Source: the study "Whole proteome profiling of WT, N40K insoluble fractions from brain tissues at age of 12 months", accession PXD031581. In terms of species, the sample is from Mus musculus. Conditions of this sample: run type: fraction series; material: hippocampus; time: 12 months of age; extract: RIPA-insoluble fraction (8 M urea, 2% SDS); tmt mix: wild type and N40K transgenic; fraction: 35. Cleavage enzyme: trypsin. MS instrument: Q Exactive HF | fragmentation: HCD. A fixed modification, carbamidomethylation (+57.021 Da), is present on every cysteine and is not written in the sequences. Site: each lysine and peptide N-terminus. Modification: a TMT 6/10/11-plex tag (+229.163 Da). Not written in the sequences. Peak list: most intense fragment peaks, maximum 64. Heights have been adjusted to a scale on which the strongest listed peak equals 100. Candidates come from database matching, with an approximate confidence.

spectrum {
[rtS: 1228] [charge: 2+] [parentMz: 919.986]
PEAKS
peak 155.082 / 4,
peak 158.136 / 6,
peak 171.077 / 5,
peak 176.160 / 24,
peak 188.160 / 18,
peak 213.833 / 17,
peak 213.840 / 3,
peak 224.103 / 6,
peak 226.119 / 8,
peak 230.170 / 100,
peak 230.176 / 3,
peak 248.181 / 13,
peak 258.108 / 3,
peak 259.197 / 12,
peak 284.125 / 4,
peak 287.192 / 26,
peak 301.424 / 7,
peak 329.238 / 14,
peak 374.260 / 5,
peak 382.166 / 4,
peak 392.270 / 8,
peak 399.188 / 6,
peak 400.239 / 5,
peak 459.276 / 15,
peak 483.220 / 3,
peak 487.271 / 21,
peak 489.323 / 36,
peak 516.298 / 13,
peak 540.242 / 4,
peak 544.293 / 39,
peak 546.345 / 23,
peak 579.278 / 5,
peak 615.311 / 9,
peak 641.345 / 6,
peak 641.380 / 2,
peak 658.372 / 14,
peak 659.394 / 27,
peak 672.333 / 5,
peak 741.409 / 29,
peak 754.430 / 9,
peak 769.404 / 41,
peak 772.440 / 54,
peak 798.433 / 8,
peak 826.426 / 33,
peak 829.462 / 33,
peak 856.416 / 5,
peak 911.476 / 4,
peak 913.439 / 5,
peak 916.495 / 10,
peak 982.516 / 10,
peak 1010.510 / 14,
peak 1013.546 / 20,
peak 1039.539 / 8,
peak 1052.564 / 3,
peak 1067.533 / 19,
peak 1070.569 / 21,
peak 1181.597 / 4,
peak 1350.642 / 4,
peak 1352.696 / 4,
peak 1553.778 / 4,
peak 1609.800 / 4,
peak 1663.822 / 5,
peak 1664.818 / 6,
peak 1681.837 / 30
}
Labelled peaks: 489.323 is y(2) +P[Oxidation]K, 546.345 is y(3) +G, 659.394 is y(4) +P[Oxidation], 772.440 is y(5) +P[Oxidation], 829.462 is y(6) +G, 916.495 is y(7) +S, 1013.546 is y(8) +P, 1070.569 is y(9) +G, 1352.696 is y(12) +GPQ, 287.192 is b(1) +G, 400.239 is b(2) +P[Oxidation], 487.271 is b(3) +S, 544.293 is b(4) +G, 641.345 is b(5) +P, 769.404 is b(6) +Q, 826.426 is b(7) +G, 1010.510 is b(9) +PS, 1067.533 is b(10) +G, 1350.642 is b(13) +P[Oxidation]P[Oxidation]G, 641.380 is y(4)-H2O, 1052.564 is y(9)-H2O, 1181.597 is y(10)-NH3, 259.197 is a(1), 459.276 is a(3), 516.298 is a(4), 741.409 is a(6), 798.433 is a(7), 982.516 is a(9), 1039.539 is a(10), 911.476 is prec-NH3++, 155.082 is internal GP, 171.077 is internal GP[Oxidation], 226.119 is internal PQ, 258.108 is internal P[Oxidation]SG, 284.125 is internal GP[Oxidation]P[Oxidation], 483.220 is internal P[Oxidation]SGPQ, 540.242 is internal P[Oxidation]SGPQG, 230.170 is whole tag
Putative peptide: GP[Oxidation]SGPQGPSGP[Oxidation]P[Oxidation]GP[Oxidation]K - probable, 90%
Modifications: oxidation on P2, oxidation on P11, oxidation on P12 and oxidation on P14; Chemical formula: C73[13C]8H129N19[15N]2O27; From protein: Collagen alpha-1(I) chain (Col1a1, P11087); Position in protein: 405-419; Protein's organism: Mus musculus; Order not fixed by the main ion series: P14-K15